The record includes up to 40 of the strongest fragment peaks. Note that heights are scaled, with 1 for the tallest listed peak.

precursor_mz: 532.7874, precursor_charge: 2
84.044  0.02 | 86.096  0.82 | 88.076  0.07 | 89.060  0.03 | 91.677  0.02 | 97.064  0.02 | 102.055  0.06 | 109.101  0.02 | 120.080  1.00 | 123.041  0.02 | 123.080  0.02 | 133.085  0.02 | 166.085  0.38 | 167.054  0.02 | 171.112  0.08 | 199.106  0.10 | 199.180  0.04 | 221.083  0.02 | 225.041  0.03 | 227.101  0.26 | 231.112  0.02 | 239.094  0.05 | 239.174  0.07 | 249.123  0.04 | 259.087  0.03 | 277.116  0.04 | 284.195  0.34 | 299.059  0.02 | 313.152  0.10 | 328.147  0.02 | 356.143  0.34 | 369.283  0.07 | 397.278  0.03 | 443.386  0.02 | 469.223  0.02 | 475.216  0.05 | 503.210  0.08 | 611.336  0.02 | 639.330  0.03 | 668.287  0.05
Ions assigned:
mz,ion
84.044,Imm-E-H2O
86.096,Imm-L/I
102.055,Imm-E
120.080,Imm-F
166.085,y1
171.112,b2
199.106,int(PE-CO)
227.101,int(PE)
249.123,int(EF-CO)
277.116,int(EF)
284.195,b3
313.152,y2
356.143,int(PEE)
369.283,a4
397.278,b4
469.223,int(IPEE)
503.210,int(PEEF)
668.287,y5
Likeliest peptide: LGLIPEEFF (very high)
Monoisotopic mass: 1063.5590 Da; Error: +1.2 ppm; Share of listed intensity explained: 86%; Cleavages seen: 5 of 8; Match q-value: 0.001; Specificity: one end was not made by the enzyme; Stretches of unproven order: L1-G2, P5-E7

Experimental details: Sample conditions: material: liver. The protease here was trypsin. Fragmentation technique: HCD.